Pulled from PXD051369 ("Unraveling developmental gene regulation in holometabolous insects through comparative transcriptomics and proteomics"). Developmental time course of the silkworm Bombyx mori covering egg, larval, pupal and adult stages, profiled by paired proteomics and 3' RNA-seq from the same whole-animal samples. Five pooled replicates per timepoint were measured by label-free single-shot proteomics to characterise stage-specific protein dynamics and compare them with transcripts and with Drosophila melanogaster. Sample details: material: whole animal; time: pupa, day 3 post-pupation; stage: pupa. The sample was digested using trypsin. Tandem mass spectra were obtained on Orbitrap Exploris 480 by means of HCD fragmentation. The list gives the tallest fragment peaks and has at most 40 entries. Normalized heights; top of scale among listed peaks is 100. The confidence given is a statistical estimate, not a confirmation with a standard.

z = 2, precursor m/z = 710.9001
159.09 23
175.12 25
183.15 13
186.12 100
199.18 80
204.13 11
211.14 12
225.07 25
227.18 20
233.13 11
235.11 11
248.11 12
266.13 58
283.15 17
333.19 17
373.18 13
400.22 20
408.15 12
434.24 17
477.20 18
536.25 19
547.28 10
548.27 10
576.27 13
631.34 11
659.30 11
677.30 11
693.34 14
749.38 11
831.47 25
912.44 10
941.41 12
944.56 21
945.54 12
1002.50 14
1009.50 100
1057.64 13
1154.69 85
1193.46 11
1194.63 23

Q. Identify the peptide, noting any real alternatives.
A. LIGKPYSEVTWK [90%]

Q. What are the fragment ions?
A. [(159.09, "Imm-W"), (199.18, "a2"), (227.18, "b2"), (333.19, "y2"), (434.24, "y3"), (477.20, "internal-PYSE"), (576.27, "internal-PYSEV"), (749.38, "y6"), (912.44, "y7"), (1009.50, "y8"), (1194.63, "y10")]

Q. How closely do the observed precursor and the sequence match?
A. Calculated m/z: 710.8954; error: +6.6 ppm.

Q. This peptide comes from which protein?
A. Ig-like domain-containing protein (A0A8R2M3H5), residues 253 to 264 (not unique: other genes encoding it, 1).